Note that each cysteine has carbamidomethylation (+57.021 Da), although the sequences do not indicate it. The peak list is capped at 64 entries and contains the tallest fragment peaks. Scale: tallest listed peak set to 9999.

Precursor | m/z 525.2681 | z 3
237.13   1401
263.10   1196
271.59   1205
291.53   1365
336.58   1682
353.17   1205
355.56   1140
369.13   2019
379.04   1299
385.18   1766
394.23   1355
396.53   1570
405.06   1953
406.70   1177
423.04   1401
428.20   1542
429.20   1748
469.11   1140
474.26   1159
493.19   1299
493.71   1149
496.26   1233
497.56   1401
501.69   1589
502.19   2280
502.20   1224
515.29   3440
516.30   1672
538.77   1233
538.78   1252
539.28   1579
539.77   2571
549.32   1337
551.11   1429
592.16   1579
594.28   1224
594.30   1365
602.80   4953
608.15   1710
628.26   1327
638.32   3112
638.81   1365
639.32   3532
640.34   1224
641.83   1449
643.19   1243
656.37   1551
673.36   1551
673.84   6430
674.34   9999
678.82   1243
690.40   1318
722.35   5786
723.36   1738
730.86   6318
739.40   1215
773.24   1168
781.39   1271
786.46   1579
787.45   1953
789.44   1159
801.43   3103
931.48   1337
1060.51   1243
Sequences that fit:
- INAAQEEFRPAATR (confidence 0.99)
PTMs: none
Calculated monoisotopic mass: 1572.8009 Da
Mass error: -11.7 ppm
Cleavages seen: 7 of 13
Order taken from the database: E7-R9, P10-R14
Peak labels: 353.17 (b4-NH3+); 385.18 (internal NAAQ); 474.26 (y8++); 515.29 (y5+); 538.78 (y9++); 594.30 (y10-NH3++); 602.80 (y10++); 638.32 (y11++); 673.84 (y12++); 674.34 (y12++ isotope); 722.35 (y13-NH3++); 730.86 (y13++); 801.43 (y7-NH3+)

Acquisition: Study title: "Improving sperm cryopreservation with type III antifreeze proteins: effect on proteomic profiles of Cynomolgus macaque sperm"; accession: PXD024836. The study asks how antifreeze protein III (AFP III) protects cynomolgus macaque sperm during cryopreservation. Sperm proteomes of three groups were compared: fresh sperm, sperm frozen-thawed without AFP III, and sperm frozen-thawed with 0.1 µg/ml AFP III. The protein sample was treated with trypsin for digestion. MS instrument: timsTOF Pro.